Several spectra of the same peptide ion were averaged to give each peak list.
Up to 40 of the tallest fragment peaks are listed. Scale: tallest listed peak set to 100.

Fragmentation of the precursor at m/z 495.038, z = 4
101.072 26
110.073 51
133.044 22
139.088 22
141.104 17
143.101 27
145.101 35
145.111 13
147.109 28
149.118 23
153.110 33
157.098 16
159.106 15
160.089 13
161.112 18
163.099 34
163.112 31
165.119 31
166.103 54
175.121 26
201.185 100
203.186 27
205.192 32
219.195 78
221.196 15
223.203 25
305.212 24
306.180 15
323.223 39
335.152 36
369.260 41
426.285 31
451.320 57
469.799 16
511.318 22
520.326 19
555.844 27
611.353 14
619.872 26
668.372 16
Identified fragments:
| m/z | ion |
|---|---|
| 451.320 | y1 +K(+304.21) |
| 611.353 | y2 +C(+57.02) |
| 306.180 | y2(2+) |
| 668.372 | y3 +G |
| 369.260 | b1(2+) +(+304.21)-K(+304.21) |
| 426.285 | b2(2+) +N |
| 469.799 | b3(2+) +S |
| 520.326 | b4(2+) +T |
| 555.844 | b5(2+) +A |
| 619.872 | b6(2+) +Q |
| 511.318 | b4-18(2+) |
| 101.072 | Q immonium |
| 133.044 | C(cam) immonium |
| 305.212 | intact tag |
Best match: (+304.21)-K(+304.21)NSTAQAGC(+57.02)K(+304.21)
Match probability: 0.99
Chemical formula: C62[13C]21H145N24[15N]3O25S
Calculated mass: 1976.1241 Da
Intensity explained: 30%
Cleavages seen: 9 of 9
Protein match: Selenide, water dikinase (selD, P16456)

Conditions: organism=Escherichia coli. Method used for fragmentation: HCD.